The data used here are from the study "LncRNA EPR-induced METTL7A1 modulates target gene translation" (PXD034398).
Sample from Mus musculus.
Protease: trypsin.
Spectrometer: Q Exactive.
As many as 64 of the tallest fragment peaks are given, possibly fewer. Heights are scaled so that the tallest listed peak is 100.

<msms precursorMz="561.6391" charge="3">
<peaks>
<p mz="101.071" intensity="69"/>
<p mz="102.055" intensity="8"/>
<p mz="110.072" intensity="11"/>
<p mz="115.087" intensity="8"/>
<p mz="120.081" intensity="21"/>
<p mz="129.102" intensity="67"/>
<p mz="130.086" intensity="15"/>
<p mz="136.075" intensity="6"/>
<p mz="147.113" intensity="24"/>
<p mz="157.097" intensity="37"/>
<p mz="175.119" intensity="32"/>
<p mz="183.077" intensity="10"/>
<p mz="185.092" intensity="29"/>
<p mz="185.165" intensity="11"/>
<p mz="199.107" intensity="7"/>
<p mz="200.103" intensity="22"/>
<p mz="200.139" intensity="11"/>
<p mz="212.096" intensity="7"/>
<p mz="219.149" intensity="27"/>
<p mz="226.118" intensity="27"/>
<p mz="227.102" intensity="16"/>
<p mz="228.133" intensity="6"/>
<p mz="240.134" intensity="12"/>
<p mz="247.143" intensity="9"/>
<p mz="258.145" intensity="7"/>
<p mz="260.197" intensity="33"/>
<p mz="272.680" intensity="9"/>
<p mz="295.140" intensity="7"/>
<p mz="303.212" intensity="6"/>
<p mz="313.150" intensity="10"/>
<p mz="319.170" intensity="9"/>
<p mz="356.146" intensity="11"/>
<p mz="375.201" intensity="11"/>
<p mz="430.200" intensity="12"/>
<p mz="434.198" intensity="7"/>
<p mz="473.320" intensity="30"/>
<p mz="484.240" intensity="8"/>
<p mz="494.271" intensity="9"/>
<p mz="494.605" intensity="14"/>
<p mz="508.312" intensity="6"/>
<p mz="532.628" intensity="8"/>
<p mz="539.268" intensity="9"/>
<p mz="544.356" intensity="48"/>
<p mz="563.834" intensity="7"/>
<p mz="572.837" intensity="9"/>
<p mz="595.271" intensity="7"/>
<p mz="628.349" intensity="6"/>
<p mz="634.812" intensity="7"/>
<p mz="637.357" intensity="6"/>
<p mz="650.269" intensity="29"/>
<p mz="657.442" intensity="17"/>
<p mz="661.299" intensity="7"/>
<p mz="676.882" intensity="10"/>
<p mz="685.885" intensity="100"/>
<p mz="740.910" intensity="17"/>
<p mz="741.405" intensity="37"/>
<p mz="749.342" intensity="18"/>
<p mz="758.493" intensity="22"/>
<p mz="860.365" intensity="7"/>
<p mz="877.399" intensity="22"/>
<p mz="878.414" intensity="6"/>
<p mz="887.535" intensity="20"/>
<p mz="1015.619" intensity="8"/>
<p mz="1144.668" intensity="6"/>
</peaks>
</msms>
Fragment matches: 175.119 y1 +R, 303.212 y2 +K, 473.320 y4 +GL, 544.356 y5 +A, 272.680 y5++, 657.442 y6 +L, 758.493 y7 +T, 887.535 y8 +E, 1015.619 y9 +K, 508.312 y9++, 1144.668 y10 +E, 572.837 y10++, 637.357 y11++ +E, 685.885 y12++ +P, 532.628 y14+++ +PQ, 185.092 b2 +SP, 313.150 b3 +Q, 200.139 y3-NH3++, 563.834 y10-H2O++, 628.349 y11-H2O++, 676.882 y12-H2O++, 740.910 y13-H2O++, 741.405 y13-NH3++, 295.140 b3-H2O, 650.269 b6-H2O, 157.097 a2, 199.107 int(PE-CO), 226.118 int(PQ), 227.102 int(PE), 240.134 int(EK-H2O), 258.145 int(EK), 356.146 int(PEE), 484.240 int(PEEK), 101.071 imm. Q, 102.055 imm. E
ID: SPQPEEKETLAGLKR (99%)
Mods: none
Elemental formula: C72H123N21O25
Calculated monoisotopic mass: 1681.8999 Da
Cleavages seen: 13 of 14
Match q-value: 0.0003
From protein: Proliferation marker protein Ki-67 (Mki67, E9PVX6)
Position in protein: 2649-2663
Organism: Mus musculus
Observed mass: 1681.895 Da
Order not fixed by the main ion series: G12-L13